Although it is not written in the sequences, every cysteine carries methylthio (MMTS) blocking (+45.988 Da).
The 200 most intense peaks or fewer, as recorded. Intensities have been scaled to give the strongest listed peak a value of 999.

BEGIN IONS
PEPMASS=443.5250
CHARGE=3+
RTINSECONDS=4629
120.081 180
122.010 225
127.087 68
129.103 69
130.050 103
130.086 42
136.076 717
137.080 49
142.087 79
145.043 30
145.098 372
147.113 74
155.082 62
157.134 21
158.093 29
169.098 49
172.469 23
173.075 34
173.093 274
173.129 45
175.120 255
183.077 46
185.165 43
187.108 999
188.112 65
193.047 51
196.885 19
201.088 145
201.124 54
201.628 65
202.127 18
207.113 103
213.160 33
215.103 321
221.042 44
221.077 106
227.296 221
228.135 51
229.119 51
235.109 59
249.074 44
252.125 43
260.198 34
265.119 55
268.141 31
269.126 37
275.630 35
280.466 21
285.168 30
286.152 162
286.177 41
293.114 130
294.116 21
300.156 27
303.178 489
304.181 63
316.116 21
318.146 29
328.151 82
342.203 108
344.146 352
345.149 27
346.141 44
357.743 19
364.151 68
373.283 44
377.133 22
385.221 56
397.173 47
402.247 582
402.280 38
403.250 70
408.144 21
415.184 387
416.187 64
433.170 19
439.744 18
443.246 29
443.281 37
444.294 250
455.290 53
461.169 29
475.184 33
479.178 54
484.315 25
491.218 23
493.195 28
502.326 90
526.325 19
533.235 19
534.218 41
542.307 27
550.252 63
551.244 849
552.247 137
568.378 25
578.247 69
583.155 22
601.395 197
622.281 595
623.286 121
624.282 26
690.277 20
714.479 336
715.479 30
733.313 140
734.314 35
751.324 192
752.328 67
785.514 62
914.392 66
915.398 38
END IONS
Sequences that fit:
1. DVEAYEACVQR - 0.99
Mods: only the fixed ones
Theoretical neutral mass: 1327.5537 Da
Precursor mass error: -0.4 ppm
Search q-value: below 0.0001
Measured neutral mass: 1327.553 Da
Residues the ladder does not order: D1-V2
Peak identities: 136.076 is immonium Y | 137.080 is immonium Y iso1 | 158.093 is y1-NH3 | 173.093 is internal EA-CO | 175.120 is y1 | 183.077 is internal EA-H2O | 187.108 is a2 | 188.112 is a2 iso1 | 193.047 is internal AC-CO | 201.088 is internal EA | 201.124 is internal VE-CO | 201.628 is y3++ | 202.127 is internal VE-CO iso1 | 207.113 is internal AY-CO | 215.103 is b2 | 221.042 is internal AC | 221.077 is internal CV-CO | 228.135 is internal VQ | 229.119 is internal VE | 235.109 is internal AY | 249.074 is internal CV | 265.119 is internal YE-CO | 285.168 is y2-H2O | 286.152 is y2-NH3 | 293.114 is internal YE | 294.116 is internal YE iso1 | 300.156 is internal VEA | 303.178 is y2 | 304.181 is y2 iso1 | 344.146 is b3 | 345.149 is b3 iso1 | 346.141 is internal EAY-H2O | 364.151 is internal EAY | 377.133 is internal CVQ | 385.221 is y3-NH3 | 397.173 is b4-H2O | 402.247 is y3 | 403.250 is y3 iso1 | 415.184 is b4 | 416.187 is b4 iso1 | 493.195 is internal EAYE | 533.235 is y4-H2O | 534.218 is y4-NH3 | 550.252 is a5 | 551.244 is y4 | 552.247 is y4 iso1 | 578.247 is b5 | 622.281 is y5 | 623.286 is y5 iso1 | 733.313 is y6-H2O | 734.314 is y6-H2O iso1 | 751.324 is y6 | 752.328 is y6 iso1 | 914.392 is y7 | 915.398 is y7 iso1

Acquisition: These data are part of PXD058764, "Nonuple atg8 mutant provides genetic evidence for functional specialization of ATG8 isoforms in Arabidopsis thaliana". The origin of the sample is Arabidopsis thaliana. Sample details: strain: Col-0; material: seedlings, 7-day-old; extract: streptavidin pull-down of biotinylated proteins, on-bead trypsin digest. Protease used: trypsin. Instrument = Orbitrap Exploris 480; fragmentation = HCD.